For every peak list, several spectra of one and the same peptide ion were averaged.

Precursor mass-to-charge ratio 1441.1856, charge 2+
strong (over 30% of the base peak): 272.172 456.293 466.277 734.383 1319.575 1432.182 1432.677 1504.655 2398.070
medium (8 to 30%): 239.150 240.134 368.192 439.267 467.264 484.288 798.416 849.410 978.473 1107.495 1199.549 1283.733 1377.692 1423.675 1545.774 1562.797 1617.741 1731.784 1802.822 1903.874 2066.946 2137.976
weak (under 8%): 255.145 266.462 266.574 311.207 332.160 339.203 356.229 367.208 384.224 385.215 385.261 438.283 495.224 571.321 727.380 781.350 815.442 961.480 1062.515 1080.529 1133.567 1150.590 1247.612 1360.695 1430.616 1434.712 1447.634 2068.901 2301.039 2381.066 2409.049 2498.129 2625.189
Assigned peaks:
prec-NH3²⁺: 1432.677
y21: 2398.070
y11: 1319.575
y4: 456.293
y13: 1504.655
y2: 272.172
prec-H2O²⁺: 1432.182
y6: 734.383
b5-H2O: 466.277
b5-NH3: 467.264
y9: 1107.495
b5: 484.288
y18: 2066.946
y15: 1731.784
b2-NH3: 240.134
y4-NH3: 439.267
y16: 1802.822
y14: 1617.741
b4-NH3: 368.192
y19: 2137.976
b15-NH3: 1545.774
y21²⁺: 1199.549
y7: 849.410
b8-NH3: 798.416
b15: 1562.797
b2-H2O: 239.150
b9-NH3: 961.480
y4-H2O: 438.283
internal KGAV: 356.229
b7-NH3: 727.380
internal PYA: 332.160
b13-NH3: 1360.695
y21-NH3: 2381.066
y12: 1447.634
b8: 815.442
b4-H2O: 367.208
y5: 571.321
y12-NH3: 1430.616
y20: 2301.039
b22-NH3: 2409.049
b12-NH3: 1247.612
b11-NH3: 1133.567
b11: 1150.590
y24: 2625.189
internal PYAY: 495.224
y2-NH3: 255.145
Proposed sequence: QKGAVPYAYTANLGQPDEEDYDAIPR
Posterior probability: 99%
Could also be: none
Formula: C127H189N33O44
Explained intensity: 86%
Protein: Argininosuccinate synthase (argG, P0A6E4)
Species: Escherichia coli
Order not shown by the fragments: Q1-K2, G3-V5, Y9-T10, P16-D17, A23-I24, P25-R26

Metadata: The sample was prepared from Escherichia coli. MS2 fragmentation method: HCD.